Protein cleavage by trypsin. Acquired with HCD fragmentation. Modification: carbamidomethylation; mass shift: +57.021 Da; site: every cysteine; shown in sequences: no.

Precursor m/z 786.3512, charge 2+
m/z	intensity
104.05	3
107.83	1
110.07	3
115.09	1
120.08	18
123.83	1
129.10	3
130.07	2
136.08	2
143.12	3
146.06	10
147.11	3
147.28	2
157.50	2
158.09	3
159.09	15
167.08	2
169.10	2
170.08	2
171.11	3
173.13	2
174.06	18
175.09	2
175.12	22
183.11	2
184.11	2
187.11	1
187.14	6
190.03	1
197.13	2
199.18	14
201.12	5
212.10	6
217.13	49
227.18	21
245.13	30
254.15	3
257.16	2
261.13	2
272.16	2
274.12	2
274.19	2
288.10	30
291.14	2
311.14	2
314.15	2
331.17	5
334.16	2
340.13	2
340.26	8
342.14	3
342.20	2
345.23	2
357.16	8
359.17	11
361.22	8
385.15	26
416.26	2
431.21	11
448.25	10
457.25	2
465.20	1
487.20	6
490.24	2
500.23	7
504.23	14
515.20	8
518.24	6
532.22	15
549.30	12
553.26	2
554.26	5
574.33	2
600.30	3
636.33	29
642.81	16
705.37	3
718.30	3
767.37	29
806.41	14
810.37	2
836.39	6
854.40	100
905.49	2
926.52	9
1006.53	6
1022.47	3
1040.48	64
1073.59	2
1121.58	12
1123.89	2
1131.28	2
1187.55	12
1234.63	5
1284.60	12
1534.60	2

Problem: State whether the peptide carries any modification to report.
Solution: Yes. What should be reported: acetylation on the N-terminus.

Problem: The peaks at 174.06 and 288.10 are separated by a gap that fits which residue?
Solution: The gap amounts to 114.04; the matching residue is asparagine (N) at residue mass 114.04.

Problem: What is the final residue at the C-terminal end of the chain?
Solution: Arginine (R)

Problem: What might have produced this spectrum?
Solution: (+42.01)-MNPFWSMSTSSVR (very strong)

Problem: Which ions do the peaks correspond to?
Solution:
854.40 → y8
1040.48 → y9
217.13 → PF-CO internal
245.13 → PF internal
288.10 → b2
636.33 → y6
767.37 → y7
385.15 → b3
175.12 → y1
174.06 → b1
120.08 → F immonium
642.81 → y11^2
159.09 → W immonium
532.22 → b4
504.23 → a4
1187.55 → y10
549.30 → y5
1284.60 → y11
431.21 → PFW internal
359.17 → NPF internal
448.25 → y4
146.06 → a1
361.22 → y3
357.16 → a3
515.20 → b4-NH3
836.39 → y8-H2O
518.24 → PFWS internal
212.10 → NP internal
718.30 → b5
1022.47 → y9-H2O
158.09 → y1-NH3
104.05 → M immonium
274.12 → WS internal
334.16 → FW internal
274.19 → y2
184.11 → NP-CO internal
169.10 → SV-H2O internal
257.16 → y2-NH3
187.11 → SV internal